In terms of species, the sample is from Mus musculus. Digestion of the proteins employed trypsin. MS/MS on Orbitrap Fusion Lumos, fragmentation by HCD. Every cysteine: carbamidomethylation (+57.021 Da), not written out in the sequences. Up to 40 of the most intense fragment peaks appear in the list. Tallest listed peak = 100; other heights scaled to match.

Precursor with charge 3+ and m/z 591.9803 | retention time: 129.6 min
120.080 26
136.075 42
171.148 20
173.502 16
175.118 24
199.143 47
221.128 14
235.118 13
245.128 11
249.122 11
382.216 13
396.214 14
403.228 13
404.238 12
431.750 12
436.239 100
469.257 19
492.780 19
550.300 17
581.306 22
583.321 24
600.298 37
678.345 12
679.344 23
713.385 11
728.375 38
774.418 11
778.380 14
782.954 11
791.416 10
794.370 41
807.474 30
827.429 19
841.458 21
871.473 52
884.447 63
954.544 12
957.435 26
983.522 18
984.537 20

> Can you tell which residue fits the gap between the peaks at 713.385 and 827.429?
Spacing 114.044 -> asparagine (N), residue mass 114.043.

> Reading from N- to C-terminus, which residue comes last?
R (arginine).

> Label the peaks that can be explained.
Imm-F 120.080, y1 175.118, b2 235.118, b7²⁺ 396.214, y3 469.257, y4 600.298, y5 713.385, b7 791.416, y6 827.429, y7 884.447, y8 983.522

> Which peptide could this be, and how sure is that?
1. HPKPSPFVGNLMFFR | 0.99
Likely also present: TFVQENVYDEFVER (3+), giving b2 249.122, y3 403.228, y4 550.300, y5 679.344, y6 794.370, y7 957.435